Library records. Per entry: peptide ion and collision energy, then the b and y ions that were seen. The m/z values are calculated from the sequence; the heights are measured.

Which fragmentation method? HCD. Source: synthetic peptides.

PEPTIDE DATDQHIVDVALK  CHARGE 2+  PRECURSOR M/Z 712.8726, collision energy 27
147.113 87 y1+
187.071 28 b2+
260.197 61 y2+
288.119 20 b3+
331.234 57 y3+
403.146 16 b4+
430.302 94 y4+
447.774 17 y8++
498.225 10 b9++
511.803 27 y9++
531.205 12 b5+
545.329 37 y5+
547.759 14 b10++
569.317 41 y10++
583.278 17 b11++
619.841 100 y11++
639.820 3 b12++
644.398 70 y6+
655.359 73 y12++
668.263 61 b6+
757.482 65 y7+
781.348 54 b7+
880.416 35 b8+
894.541 78 y8+
995.443 82 b9+
1022.599 22 y9+
1094.511 43 b10+
1137.626 20 y10+
1165.548 83 b11+
1238.674 6 y11+
1278.632 41 b12+

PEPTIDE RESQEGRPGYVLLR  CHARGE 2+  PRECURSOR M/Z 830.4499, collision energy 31
175.119 9 y1+
286.151 5 b2+
288.203 2 y2+
501.242 2 b4+
630.284 8 b5+
686.852 2 b12++
687.878 3 y12++
743.394 12 b13++
752.399 100 y13++
817.493 7 y7+
843.407 3 b7+
1030.616 4 y9+
1374.749 3 y12+
1503.791 2 y13+

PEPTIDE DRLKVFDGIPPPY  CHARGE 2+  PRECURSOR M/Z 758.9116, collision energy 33
182.081 3 y1+
272.135 1 b2+
279.134 36 y2+
376.187 72 y3+
385.219 1 b3+
473.239 100 y4+
513.314 1 b4+
522.795 1 b9++
571.322 4 b10++
612.383 1 b5+
619.848 4 b11++
668.375 1 b12++
701.398 1 y12++
874.478 10 b7+
931.500 14 b8+
1044.584 38 b9+
1141.636 5 b10+

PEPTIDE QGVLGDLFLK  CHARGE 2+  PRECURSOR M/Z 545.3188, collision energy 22
147.113 13 y1+
186.087 8 b2+
260.197 7 y2+
285.156 32 b3+
398.240 7 b4+
403.245 20 y7++
407.265 7 y3+
452.779 4 y8++
520.349 9 y4+
570.288 1 b6+
635.376 10 y5+
692.398 100 y6+
805.482 56 y7+
830.441 1 b8+
904.550 10 y8+
943.525 2 b9+
961.572 6 y9+